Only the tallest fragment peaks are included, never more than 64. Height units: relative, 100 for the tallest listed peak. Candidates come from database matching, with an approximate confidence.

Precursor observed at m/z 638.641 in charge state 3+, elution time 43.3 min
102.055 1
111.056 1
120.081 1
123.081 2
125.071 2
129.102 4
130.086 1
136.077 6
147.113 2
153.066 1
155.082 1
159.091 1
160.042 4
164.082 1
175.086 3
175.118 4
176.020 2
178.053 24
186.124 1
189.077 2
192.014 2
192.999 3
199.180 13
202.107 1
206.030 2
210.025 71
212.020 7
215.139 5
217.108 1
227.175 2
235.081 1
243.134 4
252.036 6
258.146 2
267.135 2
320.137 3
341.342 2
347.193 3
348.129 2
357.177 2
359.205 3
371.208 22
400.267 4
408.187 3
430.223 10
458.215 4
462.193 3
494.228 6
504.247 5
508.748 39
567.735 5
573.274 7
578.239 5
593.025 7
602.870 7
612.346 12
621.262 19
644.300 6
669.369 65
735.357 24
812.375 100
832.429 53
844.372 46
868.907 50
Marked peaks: Imm-E = 102.055; y1-H2O = 129.102; y1-NH3 = 130.086; Imm-Y = 136.077; y1 = 147.113; a2 = 199.180; b2 = 227.175; y2-H2O = 258.146; y3 = 347.193; y4 = 494.228; b9-H2O++ = 573.274; y13-CH4SO++ = 812.375; y13++ = 844.372
ID: ILNEMRDQYEKM[Oxidation]AEK
Probability correct: 50%
Alternative assignments: ILNEM[Oxidation]RDQYEKMAEK (40%)
Measured neutral mass: 1912.901 Da

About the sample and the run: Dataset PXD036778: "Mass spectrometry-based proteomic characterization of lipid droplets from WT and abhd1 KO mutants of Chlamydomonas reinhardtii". Sample organism: Chlamydomonas reinhardtii. The sample: material: isolated lipid droplets; treatment: nitrogen starvation; genotype: wild type. The proteins were cleaved with trypsin. These spectra were measured on Q Exactive HF.